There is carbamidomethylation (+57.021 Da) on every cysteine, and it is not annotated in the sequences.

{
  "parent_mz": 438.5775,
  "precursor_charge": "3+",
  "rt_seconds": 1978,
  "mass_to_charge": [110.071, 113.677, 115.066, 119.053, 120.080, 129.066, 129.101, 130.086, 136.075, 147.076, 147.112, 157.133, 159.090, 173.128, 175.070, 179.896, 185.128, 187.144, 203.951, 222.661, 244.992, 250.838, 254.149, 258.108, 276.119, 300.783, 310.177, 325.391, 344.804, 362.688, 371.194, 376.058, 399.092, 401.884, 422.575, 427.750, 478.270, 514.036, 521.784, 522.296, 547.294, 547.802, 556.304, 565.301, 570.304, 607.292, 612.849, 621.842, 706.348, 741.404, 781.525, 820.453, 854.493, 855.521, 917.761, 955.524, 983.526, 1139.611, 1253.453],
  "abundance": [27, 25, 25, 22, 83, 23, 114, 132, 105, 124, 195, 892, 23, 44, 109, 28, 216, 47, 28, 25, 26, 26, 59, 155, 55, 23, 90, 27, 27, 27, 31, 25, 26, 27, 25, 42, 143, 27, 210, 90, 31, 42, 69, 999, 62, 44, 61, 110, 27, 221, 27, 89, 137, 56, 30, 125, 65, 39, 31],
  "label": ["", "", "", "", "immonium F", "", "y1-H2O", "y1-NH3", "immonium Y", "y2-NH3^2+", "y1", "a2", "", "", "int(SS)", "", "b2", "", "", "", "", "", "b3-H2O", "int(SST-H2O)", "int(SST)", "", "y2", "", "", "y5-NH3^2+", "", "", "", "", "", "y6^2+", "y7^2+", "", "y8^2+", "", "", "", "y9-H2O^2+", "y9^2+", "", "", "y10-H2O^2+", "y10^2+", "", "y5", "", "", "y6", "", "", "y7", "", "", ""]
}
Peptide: ALSSTIQRFYK
Confidence: very strong, 99%
Lower-ranked matches: nothing close
PTMs: none
Molecular formula: C60H96N16O17
Precursor mass error: -2.5 ppm
Share of listed intensity explained: 78%
Cleavages seen: 8 of 10
Protein match: Methanethiol oxidase (SELENBP1, Q13228)
Organism: Homo sapiens
Neutral mass: 1312.711 Da
Order not shown by the fragments: Q7-F9

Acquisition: Species: Homo sapiens. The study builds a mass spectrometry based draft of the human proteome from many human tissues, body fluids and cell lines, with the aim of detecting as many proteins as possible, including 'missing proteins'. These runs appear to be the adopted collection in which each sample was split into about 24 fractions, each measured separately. The peptide ions were fragmented by HCD.